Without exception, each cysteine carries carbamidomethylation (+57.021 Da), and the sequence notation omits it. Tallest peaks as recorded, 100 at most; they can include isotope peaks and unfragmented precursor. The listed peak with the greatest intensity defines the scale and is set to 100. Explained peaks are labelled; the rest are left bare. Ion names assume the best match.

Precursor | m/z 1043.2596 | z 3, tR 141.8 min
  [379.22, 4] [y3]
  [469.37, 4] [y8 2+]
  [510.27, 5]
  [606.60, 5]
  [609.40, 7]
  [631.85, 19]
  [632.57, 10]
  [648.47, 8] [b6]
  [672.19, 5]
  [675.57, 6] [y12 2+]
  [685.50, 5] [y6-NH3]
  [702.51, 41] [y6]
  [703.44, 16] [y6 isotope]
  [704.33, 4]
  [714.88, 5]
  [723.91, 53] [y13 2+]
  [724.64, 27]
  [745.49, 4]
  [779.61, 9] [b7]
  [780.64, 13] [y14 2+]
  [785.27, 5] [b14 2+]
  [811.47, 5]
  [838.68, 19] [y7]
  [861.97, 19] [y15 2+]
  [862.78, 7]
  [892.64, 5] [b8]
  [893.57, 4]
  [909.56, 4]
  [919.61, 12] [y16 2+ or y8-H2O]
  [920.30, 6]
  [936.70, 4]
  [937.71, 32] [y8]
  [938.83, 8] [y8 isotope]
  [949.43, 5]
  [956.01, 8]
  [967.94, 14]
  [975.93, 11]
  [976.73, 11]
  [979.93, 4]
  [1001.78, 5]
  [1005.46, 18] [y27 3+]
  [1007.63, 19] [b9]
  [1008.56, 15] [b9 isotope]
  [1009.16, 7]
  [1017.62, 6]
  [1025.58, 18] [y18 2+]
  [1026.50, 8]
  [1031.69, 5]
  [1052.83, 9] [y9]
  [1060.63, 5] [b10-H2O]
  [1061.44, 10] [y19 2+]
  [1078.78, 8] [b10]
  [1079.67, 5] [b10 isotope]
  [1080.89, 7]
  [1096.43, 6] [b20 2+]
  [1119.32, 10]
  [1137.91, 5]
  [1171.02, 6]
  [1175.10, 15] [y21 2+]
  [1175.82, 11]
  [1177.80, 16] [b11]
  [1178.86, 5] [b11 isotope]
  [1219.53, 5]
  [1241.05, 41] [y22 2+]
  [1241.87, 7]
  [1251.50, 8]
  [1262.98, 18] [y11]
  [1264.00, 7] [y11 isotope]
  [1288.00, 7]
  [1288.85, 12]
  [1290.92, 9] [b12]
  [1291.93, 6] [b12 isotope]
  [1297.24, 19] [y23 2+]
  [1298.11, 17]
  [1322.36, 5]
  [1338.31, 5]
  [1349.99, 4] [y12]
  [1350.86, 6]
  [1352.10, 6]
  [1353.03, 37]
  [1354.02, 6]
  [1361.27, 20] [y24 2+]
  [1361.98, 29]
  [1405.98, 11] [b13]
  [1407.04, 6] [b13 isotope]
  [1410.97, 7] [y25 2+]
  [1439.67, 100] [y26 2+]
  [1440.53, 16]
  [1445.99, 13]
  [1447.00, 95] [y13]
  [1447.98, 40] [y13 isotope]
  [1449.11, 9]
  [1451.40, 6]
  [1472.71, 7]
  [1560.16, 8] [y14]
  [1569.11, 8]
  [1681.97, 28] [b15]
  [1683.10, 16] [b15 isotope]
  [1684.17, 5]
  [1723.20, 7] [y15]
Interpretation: NK[+8.0142]GVQLMLDAVIDYLPSPLDVK[+8.0142]PIIGHR[+10.0083] - 99%
Modified residues: a heavy SILAC label on K2, a heavy SILAC label on K22 and a heavy SILAC label on R28 | Elemental formula: C123[13C]18H233N29[15N]8O39S | Theoretical neutral mass: 3126.7474 Da | Precursor error: +3.1 ppm | Explained intensity: 65% | Bonds covered: 22 of 27 | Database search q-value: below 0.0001 | Taxon: Staphylococcus aureus | Measured neutral mass: 3126.757 Da | Residues the ladder does not order: P18-L19, P23-I25, G26-R28

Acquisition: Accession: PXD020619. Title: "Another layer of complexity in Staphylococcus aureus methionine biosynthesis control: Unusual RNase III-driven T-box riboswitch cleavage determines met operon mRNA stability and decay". Species of origin: Staphylococcus aureus subsp. aureus str. Newman. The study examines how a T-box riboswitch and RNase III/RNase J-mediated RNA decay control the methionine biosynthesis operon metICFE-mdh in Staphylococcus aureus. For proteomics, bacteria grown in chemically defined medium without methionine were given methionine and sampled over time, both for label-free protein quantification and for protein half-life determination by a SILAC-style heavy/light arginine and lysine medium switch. The proteins had been digested by trypsin. Fragmentation type: CID. Fragments were measured at unit resolution, so match them within 0.5 m/z.